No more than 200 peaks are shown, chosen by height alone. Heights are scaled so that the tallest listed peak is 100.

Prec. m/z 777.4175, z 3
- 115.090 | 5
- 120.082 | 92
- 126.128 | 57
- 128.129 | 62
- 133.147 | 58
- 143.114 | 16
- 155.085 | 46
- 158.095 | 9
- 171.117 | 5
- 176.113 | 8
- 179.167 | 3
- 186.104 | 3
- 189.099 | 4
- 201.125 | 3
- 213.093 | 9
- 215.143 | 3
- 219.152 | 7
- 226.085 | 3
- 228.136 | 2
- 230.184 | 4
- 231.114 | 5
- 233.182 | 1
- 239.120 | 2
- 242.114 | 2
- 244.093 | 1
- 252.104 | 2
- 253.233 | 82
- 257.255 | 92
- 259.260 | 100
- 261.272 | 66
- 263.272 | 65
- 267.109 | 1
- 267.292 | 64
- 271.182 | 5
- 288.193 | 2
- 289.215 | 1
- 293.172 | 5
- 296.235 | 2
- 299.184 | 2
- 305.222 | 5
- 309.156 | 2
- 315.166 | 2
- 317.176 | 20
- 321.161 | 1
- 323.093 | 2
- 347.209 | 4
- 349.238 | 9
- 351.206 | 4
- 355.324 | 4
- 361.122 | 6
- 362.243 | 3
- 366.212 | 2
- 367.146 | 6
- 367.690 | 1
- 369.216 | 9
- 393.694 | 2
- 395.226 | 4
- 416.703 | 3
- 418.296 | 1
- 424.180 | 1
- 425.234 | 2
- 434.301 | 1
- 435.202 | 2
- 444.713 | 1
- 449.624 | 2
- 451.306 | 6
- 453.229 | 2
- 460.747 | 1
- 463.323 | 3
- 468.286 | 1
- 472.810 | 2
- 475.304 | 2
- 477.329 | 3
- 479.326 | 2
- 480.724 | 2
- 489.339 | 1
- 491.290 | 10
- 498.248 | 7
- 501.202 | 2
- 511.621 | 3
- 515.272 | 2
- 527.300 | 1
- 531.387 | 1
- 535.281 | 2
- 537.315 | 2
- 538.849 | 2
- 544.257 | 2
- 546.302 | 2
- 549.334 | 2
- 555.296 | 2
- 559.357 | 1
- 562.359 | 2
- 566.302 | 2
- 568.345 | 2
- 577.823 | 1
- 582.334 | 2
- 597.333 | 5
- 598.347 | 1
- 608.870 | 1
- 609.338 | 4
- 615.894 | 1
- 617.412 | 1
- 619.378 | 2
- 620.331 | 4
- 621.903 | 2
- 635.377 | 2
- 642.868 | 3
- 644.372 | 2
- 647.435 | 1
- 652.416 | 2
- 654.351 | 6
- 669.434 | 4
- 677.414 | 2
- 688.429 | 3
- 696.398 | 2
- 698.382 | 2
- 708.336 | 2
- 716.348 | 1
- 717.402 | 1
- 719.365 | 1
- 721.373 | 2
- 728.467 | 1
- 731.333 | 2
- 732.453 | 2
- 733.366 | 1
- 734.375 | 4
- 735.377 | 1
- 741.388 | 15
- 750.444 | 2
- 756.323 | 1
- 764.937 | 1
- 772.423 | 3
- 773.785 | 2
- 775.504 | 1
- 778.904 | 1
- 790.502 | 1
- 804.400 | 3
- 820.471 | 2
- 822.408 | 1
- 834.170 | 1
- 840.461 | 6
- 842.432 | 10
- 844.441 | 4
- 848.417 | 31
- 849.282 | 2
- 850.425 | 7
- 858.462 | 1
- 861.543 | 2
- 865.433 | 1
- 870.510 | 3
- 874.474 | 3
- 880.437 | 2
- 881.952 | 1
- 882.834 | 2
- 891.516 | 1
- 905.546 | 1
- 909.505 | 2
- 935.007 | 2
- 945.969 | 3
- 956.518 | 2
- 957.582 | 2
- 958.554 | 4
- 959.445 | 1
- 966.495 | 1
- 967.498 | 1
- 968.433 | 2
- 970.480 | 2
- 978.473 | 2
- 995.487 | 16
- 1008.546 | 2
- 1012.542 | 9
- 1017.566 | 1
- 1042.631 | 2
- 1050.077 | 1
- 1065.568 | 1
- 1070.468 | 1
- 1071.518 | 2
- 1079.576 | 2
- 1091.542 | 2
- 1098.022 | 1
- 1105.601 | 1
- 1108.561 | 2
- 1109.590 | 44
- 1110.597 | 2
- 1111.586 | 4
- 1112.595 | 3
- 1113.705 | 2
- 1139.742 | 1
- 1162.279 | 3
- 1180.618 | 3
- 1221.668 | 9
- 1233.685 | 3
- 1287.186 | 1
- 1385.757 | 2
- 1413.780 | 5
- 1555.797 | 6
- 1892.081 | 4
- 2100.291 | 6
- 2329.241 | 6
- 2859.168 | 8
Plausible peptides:
- [TMTpro]-WENNFLIPGLTSGPPDLR, probability 0.99
PTMs: a TMTpro tag on the N-terminus | Precursor error: -3.6 ppm | Share of listed intensity explained: 31% | Backbone bonds with an ion: 12 of 17 | Protein: Rab3 GTPase-activating protein catalytic subunit (Rab3gap1, A0A8C2QMQ4) | Taxon: Cricetulus griseus | Precursor neutral mass: 2329.231 Da | Stretches of unproven order: G9-L10, P14-R18
Fragment assignments: y5 597.333, y6 654.351, y7 741.388, y8 842.432, y10 1012.542, y11 1109.590, y11++ 555.296, b1 491.290, b2 620.331, b3 734.375, b4 848.417, b5 995.487, b6 1108.561, b7 1221.668, b6-NH3 1091.542, int(SGP) 242.114, imm. F 120.082, reporter 126.128, reporter 128.129, reporter 133.147, b3 isotope 735.377, y11 isotope 1110.597

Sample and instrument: The analysed material came from Cricetulus griseus. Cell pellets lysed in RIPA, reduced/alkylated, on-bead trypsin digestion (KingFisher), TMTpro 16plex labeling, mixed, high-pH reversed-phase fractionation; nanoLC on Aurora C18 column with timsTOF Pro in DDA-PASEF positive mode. Sample conditions: run type: fraction series; strain: CHO-K1 GS; material: cells; extract: tryptic peptides, high pH reversed-phase fraction; fraction: fraction 4. The protease here was trypsin. The mass spectrometer used for acquisition was timsTOF Pro.